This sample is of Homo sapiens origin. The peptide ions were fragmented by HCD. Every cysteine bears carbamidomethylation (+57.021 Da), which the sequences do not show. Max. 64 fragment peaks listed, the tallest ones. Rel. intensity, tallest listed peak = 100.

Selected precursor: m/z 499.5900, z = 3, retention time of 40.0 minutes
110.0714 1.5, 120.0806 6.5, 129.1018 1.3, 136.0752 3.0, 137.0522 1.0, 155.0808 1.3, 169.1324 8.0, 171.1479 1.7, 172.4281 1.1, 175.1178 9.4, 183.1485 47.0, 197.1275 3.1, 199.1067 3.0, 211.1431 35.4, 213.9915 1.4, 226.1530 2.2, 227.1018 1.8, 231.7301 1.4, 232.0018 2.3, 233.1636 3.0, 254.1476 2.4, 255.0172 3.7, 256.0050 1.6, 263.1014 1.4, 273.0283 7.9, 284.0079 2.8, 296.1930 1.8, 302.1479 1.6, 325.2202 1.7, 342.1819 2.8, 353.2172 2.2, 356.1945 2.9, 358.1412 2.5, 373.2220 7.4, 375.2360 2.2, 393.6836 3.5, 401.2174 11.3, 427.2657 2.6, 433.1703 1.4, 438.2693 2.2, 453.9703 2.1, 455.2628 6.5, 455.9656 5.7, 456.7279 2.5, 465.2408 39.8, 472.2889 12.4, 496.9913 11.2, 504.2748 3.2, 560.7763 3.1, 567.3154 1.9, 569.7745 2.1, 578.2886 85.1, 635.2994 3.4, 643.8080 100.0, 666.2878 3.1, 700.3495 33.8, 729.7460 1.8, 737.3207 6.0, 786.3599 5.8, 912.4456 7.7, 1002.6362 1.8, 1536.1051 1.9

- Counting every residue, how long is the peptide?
  Its length is 13 residues.

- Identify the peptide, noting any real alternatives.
  PIMPEPGRDETVR - highly likely, 90%

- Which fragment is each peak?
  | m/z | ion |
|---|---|
| 155.0808 | internal PG |
| 175.1178 | y1 |
| 183.1485 | a2 |
| 199.1067 | internal PE-28 |
| 211.1431 | b2 |
| 227.1018 | internal PE |
| 342.1819 | b3 |
| 358.1412 | internal MPE |
| 375.2360 | y3 |
| 456.7279 | y8-17^2 |
| 465.2408 | y8^2 |
| 504.2748 | y4 |
| 569.7745 | y10-17^2 |
| 578.2886 | y10^2 |
| 635.2994 | y11-17^2 |
| 643.8080 | y11^2 |
| 700.3495 | y12^2 |
| 912.4456 | y8-17 |

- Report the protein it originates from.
  Zyxin (ZYX, Q15942), residues 510 to 522.